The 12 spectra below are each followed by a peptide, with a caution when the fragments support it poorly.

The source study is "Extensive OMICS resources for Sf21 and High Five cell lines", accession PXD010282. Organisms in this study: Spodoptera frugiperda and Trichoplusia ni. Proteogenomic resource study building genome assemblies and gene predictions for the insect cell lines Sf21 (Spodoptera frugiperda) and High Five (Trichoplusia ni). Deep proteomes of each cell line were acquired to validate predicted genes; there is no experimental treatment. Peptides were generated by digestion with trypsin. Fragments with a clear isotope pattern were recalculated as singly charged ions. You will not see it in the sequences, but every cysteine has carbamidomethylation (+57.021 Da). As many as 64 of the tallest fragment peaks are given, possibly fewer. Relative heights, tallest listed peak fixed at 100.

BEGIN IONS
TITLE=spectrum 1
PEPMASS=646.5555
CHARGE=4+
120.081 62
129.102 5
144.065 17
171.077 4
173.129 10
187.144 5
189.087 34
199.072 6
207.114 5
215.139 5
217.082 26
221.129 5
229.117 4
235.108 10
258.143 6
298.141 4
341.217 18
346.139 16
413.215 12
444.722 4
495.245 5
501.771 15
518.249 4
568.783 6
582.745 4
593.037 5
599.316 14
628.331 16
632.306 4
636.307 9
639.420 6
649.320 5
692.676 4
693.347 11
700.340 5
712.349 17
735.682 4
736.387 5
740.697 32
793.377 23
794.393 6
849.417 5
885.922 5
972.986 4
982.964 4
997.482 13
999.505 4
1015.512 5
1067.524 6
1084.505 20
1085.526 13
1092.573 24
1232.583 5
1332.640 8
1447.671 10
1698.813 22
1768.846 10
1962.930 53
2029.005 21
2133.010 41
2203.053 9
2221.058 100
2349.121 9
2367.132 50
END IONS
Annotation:
120.08	imm. F
129.10	y1-H2O
189.09	a2
199.07	b2-H2O
207.11	y3^2+
217.08	b2
235.11	int. FS
258.14	y2-H2O
346.14	b3-H2O
413.22	y3
568.78	b11^2+
599.32	y5
692.68	y19^3+
736.39	y6
740.70	y21^3+
849.42	y15^2+
997.48	y9
999.51	b10
1084.51	y10
1332.64	y12
1447.67	y13
1768.85	y16
1962.93	y18
2133.01	y20
2203.05	y21-NH3
2349.12	y22-H2O
2367.13	y22
Possible peptides:
- DTFSGIGHALHDTFSGFGHSVHEK | near certain
Chemical formula: C115H163N33O36 | Observed mass: 2582.193 Da | Residues whose order the peaks leave open: D1-T2, G7-H8, T13-F14, G16-G18, S20-V21, H22-K24

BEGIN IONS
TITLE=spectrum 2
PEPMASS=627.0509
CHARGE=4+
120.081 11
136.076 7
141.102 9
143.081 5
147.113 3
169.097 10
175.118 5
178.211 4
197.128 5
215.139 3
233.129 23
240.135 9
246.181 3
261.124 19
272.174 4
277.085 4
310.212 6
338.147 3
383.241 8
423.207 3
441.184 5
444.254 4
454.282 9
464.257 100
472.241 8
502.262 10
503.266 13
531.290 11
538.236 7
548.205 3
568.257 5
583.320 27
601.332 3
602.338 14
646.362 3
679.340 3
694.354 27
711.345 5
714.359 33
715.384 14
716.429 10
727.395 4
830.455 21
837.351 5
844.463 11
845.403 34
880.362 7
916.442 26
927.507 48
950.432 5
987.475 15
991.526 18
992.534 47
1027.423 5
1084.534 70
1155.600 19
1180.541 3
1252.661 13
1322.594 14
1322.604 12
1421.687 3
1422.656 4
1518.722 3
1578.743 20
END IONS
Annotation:
120.08	imm. F
143.08	b2
147.11	y1
240.14	int. PAA
246.18	y2
338.15	int. EAH
383.24	y3
423.21	y7^2+
454.28	y4
472.24	int. KDEV
548.21	b5
583.32	y5
711.35	b13^2+
714.36	y6
837.35	b8
845.40	y7
916.44	y8
950.43	b9
987.48	y9
1084.53	y10
1322.59	b12
1421.69	b13
1518.72	b14
Possible peptides:
- AAM[Oxidation]EEFAAIKDEVPAAMMEAHVK | near certain
Chemical formula: C108H173N27O35S3 | Observed mass: 2504.174 Da | Residues whose order the peaks leave open: M3-E5, F6-A8, K10-E12

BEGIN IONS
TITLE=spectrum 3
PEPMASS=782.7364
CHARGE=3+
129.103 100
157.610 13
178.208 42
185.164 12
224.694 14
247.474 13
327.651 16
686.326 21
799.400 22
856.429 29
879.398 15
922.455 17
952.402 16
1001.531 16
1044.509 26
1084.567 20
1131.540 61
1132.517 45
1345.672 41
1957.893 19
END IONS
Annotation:
185.16	a2
686.33	y6
799.40	y7
856.43	y8
1001.53	b9
1044.51	y10
1084.57	b10-H2O
1131.54	y11
1345.67	y13
Possible peptides:
- VLKPEEYAATISSTGLSETHGR | very likely
Chemical formula: C101H164N28O36 | Observed mass: 2345.187 Da | Residues whose order the peaks leave open: V1-A9, T10-I11, S13-T14, S17-R22

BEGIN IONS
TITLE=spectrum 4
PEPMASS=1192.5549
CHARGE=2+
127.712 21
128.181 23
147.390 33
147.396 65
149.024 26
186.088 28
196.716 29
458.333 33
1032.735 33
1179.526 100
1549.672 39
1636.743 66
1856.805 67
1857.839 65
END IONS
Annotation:
186.09	b2
1179.53	y10
1636.74	y14
1856.81	y16
Possible peptides:
- ANTLQGYSEQIENSATEMLER | toss-up
Observed mass: 2383.095 Da

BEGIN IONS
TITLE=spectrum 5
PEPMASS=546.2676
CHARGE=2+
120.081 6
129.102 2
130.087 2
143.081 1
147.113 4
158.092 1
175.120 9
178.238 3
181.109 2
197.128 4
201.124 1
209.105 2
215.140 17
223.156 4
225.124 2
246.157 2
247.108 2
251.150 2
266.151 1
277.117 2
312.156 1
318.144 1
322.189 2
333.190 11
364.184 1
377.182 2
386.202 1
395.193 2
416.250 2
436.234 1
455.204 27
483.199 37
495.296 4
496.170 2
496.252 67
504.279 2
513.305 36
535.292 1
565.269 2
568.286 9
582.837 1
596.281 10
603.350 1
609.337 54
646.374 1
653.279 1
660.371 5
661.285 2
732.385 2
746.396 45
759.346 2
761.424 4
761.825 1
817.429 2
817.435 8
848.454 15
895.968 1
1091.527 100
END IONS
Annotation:
158.09	y1-NH3
175.12	y1
181.11	int. AH-CO
209.11	int. AH
223.16	int. HI-CO
246.16	y2
247.11	a2
251.15	int. HI
318.14	a3
322.19	int. AHI
333.19	y3
364.18	int. IYS
455.20	a4
483.20	b4
496.25	y4
568.29	a5
596.28	b5
609.34	y5
746.40	y6
759.35	b6
817.43	y7
1091.53	p
Possible peptides:
- [Gln->pyro-Glu]-QYAHIYSAR | near certain
Chemical formula: C50H70N14O14 | Observed mass: 1090.521 Da | Residues whose order the peaks leave open: Q1-Y2

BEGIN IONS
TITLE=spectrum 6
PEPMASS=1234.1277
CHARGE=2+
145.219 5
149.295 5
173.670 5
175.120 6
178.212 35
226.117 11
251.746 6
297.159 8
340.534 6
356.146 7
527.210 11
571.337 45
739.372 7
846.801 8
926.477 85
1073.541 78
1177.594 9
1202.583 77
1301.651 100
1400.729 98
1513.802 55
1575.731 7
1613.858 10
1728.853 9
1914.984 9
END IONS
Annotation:
175.12	y1
226.12	int. PQ
297.16	int. PQA
356.15	int. PEE
527.21	int. PQADD
571.34	y4
926.48	y7
1073.54	y8
1177.59	y20^2+
1202.58	y9
1301.65	y10
1400.73	y11
1513.80	y12
Possible peptides:
- LNTPQADDVIVVEFPEEPLWR | very likely
Chemical formula: C113H171N27O35 | Observed mass: 2466.241 Da | Residues whose order the peaks leave open: N2-V9, P15-E17, P18-W20

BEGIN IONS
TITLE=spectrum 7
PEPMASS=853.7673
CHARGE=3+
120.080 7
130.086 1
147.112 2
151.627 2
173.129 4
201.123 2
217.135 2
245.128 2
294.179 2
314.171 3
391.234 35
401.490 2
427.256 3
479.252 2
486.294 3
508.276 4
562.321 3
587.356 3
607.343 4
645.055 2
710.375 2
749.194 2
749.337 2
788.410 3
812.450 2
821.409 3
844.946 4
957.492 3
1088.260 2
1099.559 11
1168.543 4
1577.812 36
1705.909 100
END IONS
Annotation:
120.08	imm. F
130.09	y1-NH3
147.11	y1
173.13	a2
201.12	b2
294.18	y2
391.23	y3
479.25	y8^2+
587.36	y5
Possible peptides:
- SISQGLQNEIQEFQQQNPVPFK | very likely
Chemical formula: C113H175N31O37 | Observed mass: 2558.280 Da | Residues whose order the peaks leave open: S1-I2, S3-Q14, Q15-N17, P18-V19

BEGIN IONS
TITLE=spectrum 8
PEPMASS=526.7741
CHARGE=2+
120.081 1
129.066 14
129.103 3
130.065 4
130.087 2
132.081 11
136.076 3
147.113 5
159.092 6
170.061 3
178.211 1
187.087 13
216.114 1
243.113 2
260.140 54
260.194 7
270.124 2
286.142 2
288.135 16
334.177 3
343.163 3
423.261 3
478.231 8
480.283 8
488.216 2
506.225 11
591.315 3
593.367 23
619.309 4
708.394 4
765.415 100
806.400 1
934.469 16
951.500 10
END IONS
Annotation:
129.10	y1-H2O
130.09	y1-NH3
136.08	imm. Y
147.11	y1
159.09	imm. W
260.14	a2
260.19	y2
270.12	b2-H2O
286.14	int. GDL
288.14	b2
334.18	int. LGY
343.16	int. GDLG
423.26	y3
480.28	y4
593.37	y5
708.39	y6
765.42	y7
934.47	y8-NH3
951.50	y8
Possible peptides:
- TWGDLGYIK | near certain
Chemical formula: C50H73N11O14 | Observed mass: 1051.534 Da | Residues whose order the peaks leave open: none

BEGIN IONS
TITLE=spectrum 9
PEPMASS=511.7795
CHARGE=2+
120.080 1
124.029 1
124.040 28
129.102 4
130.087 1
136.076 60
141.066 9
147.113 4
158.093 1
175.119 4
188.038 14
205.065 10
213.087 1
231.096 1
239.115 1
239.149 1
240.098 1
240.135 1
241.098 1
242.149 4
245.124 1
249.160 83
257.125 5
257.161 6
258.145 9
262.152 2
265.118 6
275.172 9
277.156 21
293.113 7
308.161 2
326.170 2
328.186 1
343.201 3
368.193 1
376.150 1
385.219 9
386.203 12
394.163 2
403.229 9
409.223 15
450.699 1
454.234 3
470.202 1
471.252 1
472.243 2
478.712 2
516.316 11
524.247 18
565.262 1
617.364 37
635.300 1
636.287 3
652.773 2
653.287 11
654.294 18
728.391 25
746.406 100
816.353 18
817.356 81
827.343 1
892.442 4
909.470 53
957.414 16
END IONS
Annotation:
129.10	y1-H2O
130.09	y1-NH3
136.08	imm. Y
147.11	y1
213.09	int. ET-H2O
231.10	int. ET
242.15	int. LQ
249.16	a2
257.13	int. QQ
257.16	y2-H2O
258.15	y2-NH3
265.12	int. YE-CO
275.17	y2
277.16	b2
293.11	int. YE
343.20	int. TLQ
376.15	int. YET-H2O
385.22	y3-H2O
386.20	y3-NH3
394.16	int. YET
403.23	y3
472.24	int. ETLQ
516.32	y4
617.36	y5
728.39	y6-H2O
746.41	y6
892.44	y7-NH3
909.47	y7
Possible peptides:
- LYETLQQK | near certain
Chemical formula: C46H75N11O15 | Observed mass: 1021.544 Da | Residues whose order the peaks leave open: none

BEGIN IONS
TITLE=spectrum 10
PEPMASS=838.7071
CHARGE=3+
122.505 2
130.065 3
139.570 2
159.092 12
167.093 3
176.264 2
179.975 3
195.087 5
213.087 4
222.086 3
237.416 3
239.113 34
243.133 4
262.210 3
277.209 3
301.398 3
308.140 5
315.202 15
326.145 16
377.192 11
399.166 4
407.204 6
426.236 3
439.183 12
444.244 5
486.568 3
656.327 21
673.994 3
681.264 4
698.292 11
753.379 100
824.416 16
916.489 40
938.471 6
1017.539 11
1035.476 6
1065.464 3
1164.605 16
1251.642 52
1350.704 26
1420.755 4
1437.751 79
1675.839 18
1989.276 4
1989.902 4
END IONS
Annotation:
159.09	imm. W
243.13	b2
315.20	y3
377.19	y7^2+
399.17	int. PDW
426.24	y4-H2O
439.18	int. PPDE
444.24	y4
656.33	y6
698.29	int. PDWNNA
753.38	y7
824.42	y8
1035.48	y10-NH3
Possible peptides:
- LENTQYEGEPDWNNAPPDEPAK | very likely
Chemical formula: C109H156N28O41 | Observed mass: 2513.099 Da | Residues whose order the peaks leave open: L1-E2, N3-N14, P17-D18, P20-K22

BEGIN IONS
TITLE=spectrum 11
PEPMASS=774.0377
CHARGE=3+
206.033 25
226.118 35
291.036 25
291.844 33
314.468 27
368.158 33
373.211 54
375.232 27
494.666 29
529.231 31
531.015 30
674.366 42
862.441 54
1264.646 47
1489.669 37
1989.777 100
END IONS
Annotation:
368.16	b4-H2O
373.21	y3
674.37	y6
862.44	y8
1264.65	y12
Possible peptides:
- NSPSVMSQPQSSEVSTLSTPEK | toss-up
Observed mass: 2319.091 Da

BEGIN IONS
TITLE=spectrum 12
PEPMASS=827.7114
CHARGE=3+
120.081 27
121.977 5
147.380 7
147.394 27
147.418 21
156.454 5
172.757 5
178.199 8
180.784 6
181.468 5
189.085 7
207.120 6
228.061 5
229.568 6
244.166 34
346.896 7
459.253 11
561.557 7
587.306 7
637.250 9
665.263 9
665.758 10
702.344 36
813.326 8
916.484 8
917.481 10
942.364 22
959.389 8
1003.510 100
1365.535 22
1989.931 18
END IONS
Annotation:
120.08	imm. F
189.09	int. ST
244.17	y2
459.25	y4
587.31	y5
702.34	y6
813.33	b8-NH3
916.48	y8
942.36	b9-NH3
959.39	b9
1003.51	y9
1365.54	b13
Possible peptides:
- QSSMHTASEFDSGLSTLDQSQPK | very likely
Chemical formula: C102H161N29O41S | Observed mass: 2480.112 Da | Residues whose order the peaks leave open: Q1-E9, F10-G13, T16-L17, S20-Q21, P22-K23